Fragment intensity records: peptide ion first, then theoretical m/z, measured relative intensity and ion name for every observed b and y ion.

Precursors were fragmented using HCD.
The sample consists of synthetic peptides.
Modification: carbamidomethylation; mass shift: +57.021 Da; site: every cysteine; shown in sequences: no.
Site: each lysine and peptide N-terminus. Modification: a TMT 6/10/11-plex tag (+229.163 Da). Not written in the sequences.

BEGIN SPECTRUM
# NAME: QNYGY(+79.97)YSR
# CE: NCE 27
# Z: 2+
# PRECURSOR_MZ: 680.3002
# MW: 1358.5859
mz  Abund (%)  Ion
175.1190  100  y1
262.1510  27  y2
358.2288  87  b1
425.2143  13  y3
472.2717  43  b2
635.3350  35  b3
692.3565  22  b4
725.2654  29  y5
888.3287  23  y6
935.3862  41  b5
1002.3717  51  y7
1098.4495  27  b6
1185.4816  24  b7
END SPECTRUM

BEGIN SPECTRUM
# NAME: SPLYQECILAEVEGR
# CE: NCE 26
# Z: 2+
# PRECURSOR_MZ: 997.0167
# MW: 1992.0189
mz  Abund (%)  Ion
175.1190  10  y1
232.1404  39  y2
317.2022  100  b1
361.1830  10  y3
460.2514  24  y4
527.3391  24  b3
589.2940  9  y5
660.3311  12  y6
690.4024  26  b4
773.4152  17  y7
818.4610  16  b5
838.9193  59  y14++
886.4993  6  y8
947.5035  23  b6
1046.5299  22  y9
1107.5342  10  b7
1175.5725  19  y10
1220.6183  16  b8
1303.6311  24  y11
1333.7024  13  b9
1404.7395  10  b10
1466.6945  19  y12
1533.7821  18  b11
1632.8505  7  b12
1676.8312  58  y14
1761.8931  10  b13
END SPECTRUM

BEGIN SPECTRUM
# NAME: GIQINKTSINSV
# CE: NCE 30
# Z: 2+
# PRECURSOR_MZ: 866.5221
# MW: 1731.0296
mz  Abund (%)  Ion
287.1917  16  b1
319.1612  3  y3
400.2757  30  b2
528.3343  29  b3
556.8632  26  b6++
607.3871  34  b7++
641.4184  15  b4
650.9031  59  b8++
707.4451  82  b9++
755.4613  11  b5
764.4666  100  b10++
807.9826  60  b11++
977.5829  11  y7
1091.6259  23  y8
1112.7192  5  b6
1204.7098  10  y9
1332.7684  10  y10
1413.8829  3  b9
END SPECTRUM

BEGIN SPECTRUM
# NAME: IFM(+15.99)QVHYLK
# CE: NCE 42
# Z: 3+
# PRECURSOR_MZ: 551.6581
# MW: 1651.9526
mz  Abund (%)  Ion
343.2543  39  b1
376.2757  77  y1
395.2447  22  y4++
444.7789  2  y5++
489.3598  100  y2
490.3227  53  b2
501.2756  4  b6++
637.3581  24  b3
652.4232  90  y3
765.4167  22  b4
789.4821  23  y4
864.4851  8  b5
888.5505  3  y5
END SPECTRUM

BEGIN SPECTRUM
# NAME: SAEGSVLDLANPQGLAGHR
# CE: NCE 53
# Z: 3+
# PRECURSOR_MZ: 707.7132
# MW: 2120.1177
mz  Abund (%)  Ion
175.1190  39  y1
312.1779  6  y2
317.2022  26  b1
369.1993  7  y3
388.2393  27  b2
440.2365  9  y4
517.2819  41  b3
553.3205  5  y5
574.3034  42  b4
610.3420  18  y6
661.3354  100  b5
738.4006  6  y7
760.4039  33  b6
835.4533  17  y8
873.4879  5  b7
949.4962  3  y9
988.5148  23  b8
END SPECTRUM

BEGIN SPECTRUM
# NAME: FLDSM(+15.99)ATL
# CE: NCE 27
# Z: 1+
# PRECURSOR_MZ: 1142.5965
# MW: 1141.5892
mz  Abund (%)  Ion
377.2386  24  b1
490.3227  30  b2
605.3496  100  b3
692.3817  22  b4
766.3651  3  y7
839.4171  22  b5
910.4542  28  b6
1011.5018  28  b7
END SPECTRUM

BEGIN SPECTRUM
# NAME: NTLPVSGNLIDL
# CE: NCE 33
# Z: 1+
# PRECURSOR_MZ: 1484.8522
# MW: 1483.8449
mz  Abund (%)  Ion
344.2131  14  b1
445.2608  53  b2
558.3448  100  b3
655.3976  10  b4
754.4661  34  b5
841.4981  17  b6
898.5195  8  b7
927.5146  15  y9
1012.5625  27  b8
1040.5986  2  y10
1125.6465  22  b9
1238.7306  14  b10
1353.7576  16  b11
END SPECTRUM

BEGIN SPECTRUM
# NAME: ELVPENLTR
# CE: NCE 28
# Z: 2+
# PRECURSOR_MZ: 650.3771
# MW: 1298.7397
mz  Abund (%)  Ion
175.1190  47  y1
276.1666  4  y2
359.2128  41  b1
389.2507  4  y3
472.2969  46  b2
503.2936  41  y4
571.3653  100  b3
729.3890  51  y6
797.4606  27  b5
828.4574  16  y7
911.5035  13  b6
941.5414  22  y8
1024.5876  9  b7
1125.6353  8  b8
END SPECTRUM

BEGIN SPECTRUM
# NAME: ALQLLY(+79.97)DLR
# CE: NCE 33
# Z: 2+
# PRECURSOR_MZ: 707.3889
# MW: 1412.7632
mz  Abund (%)  Ion
175.1190  15  y1
288.2030  100  y2
301.2073  13  b1
403.2299  1  y3
414.2914  10  b2
542.3500  10  b3
646.2596  2  y4
655.4340  8  b4
759.3437  2  y5
768.5181  5  b5
872.4277  2  y6
1011.5477  2  b6
1113.5704  2  y8
1126.5747  16  b7
1239.6588  2  b8
END SPECTRUM

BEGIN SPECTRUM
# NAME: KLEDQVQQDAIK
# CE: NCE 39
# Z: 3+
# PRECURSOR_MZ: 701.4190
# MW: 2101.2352
mz  Abund (%)  Ion
294.2177  4  b1++
350.7597  2  b2++
376.2757  40  y1
415.2810  9  b3++
472.7945  100  b4++
489.3598  15  y2
536.8238  52  b5++
560.3969  28  y3
586.3580  18  b6++
650.3873  14  b7++
675.4238  17  y4
714.4166  3  b8++
771.9301  9  b9++
803.4824  10  y5
807.4486  2  b10++
829.5547  2  b3
931.5410  5  y6
944.5817  10  b4
1030.6094  1  y7
1072.6403  7  b5
1158.6680  1  y8
1171.7087  3  b6
END SPECTRUM

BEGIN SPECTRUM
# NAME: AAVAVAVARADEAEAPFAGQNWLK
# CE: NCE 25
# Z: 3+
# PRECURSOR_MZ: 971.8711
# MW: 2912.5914
mz  Abund (%)  Ion
376.2757  57  y1
471.3128  14  b3
489.3598  14  y2
612.8668  86  b11++
645.3638  43  y9++
677.3880  29  b12++
680.8824  14  y10++
777.4279  71  b14++
789.4821  14  y4
812.9464  100  b15++
935.0070  29  b17++
974.5621  29  y6
1045.5992  14  y7
1186.6316  14  y20++
1213.1267  14  b22++
1222.1501  29  y21++
1269.6687  29  b23++
1289.7203  57  y9
1307.2030  14  y23++
1360.7574  29  y10
1624.8856  14  b15
END SPECTRUM